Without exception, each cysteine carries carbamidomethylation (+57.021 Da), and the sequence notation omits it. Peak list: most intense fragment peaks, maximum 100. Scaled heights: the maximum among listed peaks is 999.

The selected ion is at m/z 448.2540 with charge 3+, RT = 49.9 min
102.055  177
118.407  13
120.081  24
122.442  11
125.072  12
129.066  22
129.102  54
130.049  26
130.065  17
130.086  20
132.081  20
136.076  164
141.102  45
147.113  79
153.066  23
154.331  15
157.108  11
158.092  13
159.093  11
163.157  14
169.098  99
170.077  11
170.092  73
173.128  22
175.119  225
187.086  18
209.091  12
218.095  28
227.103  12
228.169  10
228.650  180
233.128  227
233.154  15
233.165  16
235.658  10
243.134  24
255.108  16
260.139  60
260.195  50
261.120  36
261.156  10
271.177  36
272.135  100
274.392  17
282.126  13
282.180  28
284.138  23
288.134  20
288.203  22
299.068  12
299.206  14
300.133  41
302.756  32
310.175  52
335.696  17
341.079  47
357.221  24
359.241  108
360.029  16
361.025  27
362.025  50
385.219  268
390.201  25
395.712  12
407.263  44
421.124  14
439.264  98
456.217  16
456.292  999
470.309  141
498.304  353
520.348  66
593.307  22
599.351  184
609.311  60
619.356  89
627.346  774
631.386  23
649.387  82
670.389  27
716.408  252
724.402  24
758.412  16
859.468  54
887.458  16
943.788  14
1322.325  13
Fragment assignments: 456.292 is y4, 627.346 is b5, 498.304 is b4, 385.219 is b3, 716.408 is y6, 175.119 is y1, 599.351 is a5, 228.650 is y4 2+, 102.055 is immonium E, 136.076 is immonium Y, 470.309 is a4, 359.241 is y3, 272.135 is b2, 169.098 is int. PA, 439.264 is y4-NH3, 619.356 is y5, 859.468 is a7, 141.102 is int. PA-CO, 271.177 is y2-NH3, 282.180 is int. PAL, 243.134 is int. LE, 357.221 is a3, 724.402 is b6, 288.203 is y2, 887.458 is b7, 255.108 is b2-NH3, 158.092 is y1-NH3, 209.091 is int. EP-H2O, 227.103 is int. EP, 157.108 is y1-H2O
Interpretation: RDLLEPYPALR, 0.99
Mods: none
Chemical formula: C61H99N17O17
Calculated monoisotopic mass: 1341.7405 Da
Error: -0.2 ppm
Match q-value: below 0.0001
Protein match: Glutathione S-transferase S1 (GstS1, P41043)
Location: 215-225
Protein's organism: Drosophila melanogaster
Stretches of unproven order: R1-D2

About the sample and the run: Taxonomy: Drosophila melanogaster. Experimental condition: material: flight muscle. Protein digestion was performed with trypsin. Instrument = Q Exactive HF; fragmentation = HCD.